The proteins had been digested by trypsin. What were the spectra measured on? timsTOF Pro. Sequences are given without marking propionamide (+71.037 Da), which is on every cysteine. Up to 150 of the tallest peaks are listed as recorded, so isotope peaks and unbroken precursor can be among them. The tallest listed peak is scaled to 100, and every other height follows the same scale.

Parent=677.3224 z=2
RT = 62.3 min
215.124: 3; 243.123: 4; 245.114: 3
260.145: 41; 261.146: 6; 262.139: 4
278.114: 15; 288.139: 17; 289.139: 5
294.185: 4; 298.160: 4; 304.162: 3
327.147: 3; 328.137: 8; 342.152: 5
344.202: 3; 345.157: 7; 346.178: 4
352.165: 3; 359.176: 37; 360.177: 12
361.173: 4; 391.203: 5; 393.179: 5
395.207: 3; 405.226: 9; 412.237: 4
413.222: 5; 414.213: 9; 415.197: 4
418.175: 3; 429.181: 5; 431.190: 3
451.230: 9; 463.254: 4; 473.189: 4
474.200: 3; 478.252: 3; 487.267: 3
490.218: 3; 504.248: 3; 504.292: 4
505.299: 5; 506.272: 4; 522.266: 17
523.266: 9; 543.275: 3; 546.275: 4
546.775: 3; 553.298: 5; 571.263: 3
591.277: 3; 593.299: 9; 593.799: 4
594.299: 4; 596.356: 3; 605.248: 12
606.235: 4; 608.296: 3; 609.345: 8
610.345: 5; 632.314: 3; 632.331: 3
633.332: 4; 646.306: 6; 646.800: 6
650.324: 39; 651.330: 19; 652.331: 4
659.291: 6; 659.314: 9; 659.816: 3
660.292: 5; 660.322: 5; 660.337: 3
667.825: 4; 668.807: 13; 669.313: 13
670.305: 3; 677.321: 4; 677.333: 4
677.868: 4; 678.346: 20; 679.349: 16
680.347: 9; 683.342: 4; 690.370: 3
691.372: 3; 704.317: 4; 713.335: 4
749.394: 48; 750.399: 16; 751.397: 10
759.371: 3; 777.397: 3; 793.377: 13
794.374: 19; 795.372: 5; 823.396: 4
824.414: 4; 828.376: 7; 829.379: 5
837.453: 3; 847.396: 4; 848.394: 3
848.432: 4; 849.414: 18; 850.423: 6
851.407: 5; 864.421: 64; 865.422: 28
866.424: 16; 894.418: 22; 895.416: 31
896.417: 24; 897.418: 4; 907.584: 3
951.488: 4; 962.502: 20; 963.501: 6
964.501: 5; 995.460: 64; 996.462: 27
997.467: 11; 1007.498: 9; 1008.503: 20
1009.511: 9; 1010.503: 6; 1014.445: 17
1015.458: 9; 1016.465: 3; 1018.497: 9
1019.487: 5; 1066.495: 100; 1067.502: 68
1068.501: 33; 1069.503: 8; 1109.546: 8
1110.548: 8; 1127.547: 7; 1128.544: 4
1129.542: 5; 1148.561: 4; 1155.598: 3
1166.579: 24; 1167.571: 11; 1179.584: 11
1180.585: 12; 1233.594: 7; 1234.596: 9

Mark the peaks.
304.162 (y2), 451.230 (y3), 522.266 (y4), 650.324 (y5), 749.394 (y6), 864.421 (y7), 995.460 (y8), 1066.495 (y9), 1179.584 (y10), 288.139 (b2), 359.176 (b3), 490.218 (b4), 605.248 (b5), 704.317 (b6), 632.314 (y5-18), 847.396 (y7-17), 260.145 (a2), 668.807 (prec-17^2+), 677.321 (prec^2+), 474.200 (MDVQ internal), 261.146 (a2 13C), 360.177 (b3 13C), 523.266 (y4 13C), 651.330 (y5 13C), 652.331 (y5 13C2), 669.313 (prec-17^2+ 13C), 750.399 (y6 13C), 751.397 (y6 13C2), 848.394 (y7-17 13C), 865.422 (y7 13C), 866.424 (y7 13C2), 996.462 (y8 13C), 997.467 (y8 13C2), 1067.502 (y9 13C), 1068.501 (y9 13C2), 1069.503 (y9 13C3), 1180.585 (y10 13C)

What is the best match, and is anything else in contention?
CLAMDVQAFER
Match confidence: 0.99

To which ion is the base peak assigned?
The ion y9 accounts for m/z 1066.495: the last 9 residues (AMDVQAFER), charge 1+.

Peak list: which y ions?
y2, y3, y4, y5, y6, y7, y8, y9 and y10.